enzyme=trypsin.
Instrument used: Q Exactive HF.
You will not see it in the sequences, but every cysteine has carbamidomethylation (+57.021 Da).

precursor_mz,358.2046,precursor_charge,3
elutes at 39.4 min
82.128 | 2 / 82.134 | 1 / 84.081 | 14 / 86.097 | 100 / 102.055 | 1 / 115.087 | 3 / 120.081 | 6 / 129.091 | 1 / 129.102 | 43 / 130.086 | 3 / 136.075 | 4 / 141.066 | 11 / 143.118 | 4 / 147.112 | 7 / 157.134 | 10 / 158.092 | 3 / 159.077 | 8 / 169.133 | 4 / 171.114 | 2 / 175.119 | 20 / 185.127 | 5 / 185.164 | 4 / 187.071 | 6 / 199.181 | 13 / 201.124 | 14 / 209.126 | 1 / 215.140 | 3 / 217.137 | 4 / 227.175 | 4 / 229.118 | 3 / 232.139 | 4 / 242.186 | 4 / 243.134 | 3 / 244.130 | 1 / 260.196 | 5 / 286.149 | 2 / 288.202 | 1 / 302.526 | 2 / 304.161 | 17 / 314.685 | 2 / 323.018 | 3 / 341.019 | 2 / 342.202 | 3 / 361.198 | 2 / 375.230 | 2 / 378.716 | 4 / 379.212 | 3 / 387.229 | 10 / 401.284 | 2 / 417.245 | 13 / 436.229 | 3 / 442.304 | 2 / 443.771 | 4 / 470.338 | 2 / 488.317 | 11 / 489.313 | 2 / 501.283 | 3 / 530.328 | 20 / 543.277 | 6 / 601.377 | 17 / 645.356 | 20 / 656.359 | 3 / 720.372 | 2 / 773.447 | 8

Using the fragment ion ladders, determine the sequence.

Since the precursor at m/z 358.2046 has charge 3+, its neutral mass is 1071.592 Da.

Reading from the C-terminal end, the y series starts at water plus a proton (19.018):
y1 175.119: +156.101 = R
y2 304.161: +129.042 = E
y3 417.245: +113.084 = L/I
y4 530.328: +113.083 = L/I
y5 645.356: +115.028 = D
y6 773.447: +128.091 = K
Step from the final y ion to the whole peptide (MH+): 299.15 = a gap consistent with L/I + W

The b series goes from the N-terminus, and its starting value is a proton (1.007):
b ion 187.071: +186.064 = a gap consistent with W, or A + D, or E + G
b ion 543.277: +356.206 = unidentified residues
b ion 656.359: +113.082 = L/I
MH+ less water exceeds the last b ion by 398.23, corresponding to unidentified residues

b 187.071 plus y 773.447 differs from the neutral mass plus two protons by 113.09 = L/I

These singly charged ions give only part of the sequence: <186.064>LKDLLER. Read L as L or I.

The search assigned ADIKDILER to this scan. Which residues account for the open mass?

The gap of 186.064 is AD, calculated 186.064.
The peptide's calculated mass is 1071.592 Da.

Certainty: 99%
Peak labels: 175.119 y1 | 304.161 y2 | 417.245 y3 | 209.126 y3++ | 530.328 y4 | 645.356 y5 | 773.447 y6 | 387.229 y6++ | 443.771 y7++ | 501.283 y8++ | 187.071 b2 | 543.277 b5 | 656.359 b6 | 158.092 y1-NH3 | 286.149 y2-H2O | 378.716 y6-NH3++ | 159.077 a2 | 199.181 IL-CO internal | 201.124 DI-CO internal | 215.140 LE-CO internal | 227.175 IL internal | 229.118 DI internal | 242.186 IK internal | 243.134 LE internal | 244.130 KD internal | 342.202 DIL internal | 84.081 imm(K-NH3) | 86.097 imm(L/I) | 102.055 imm(E)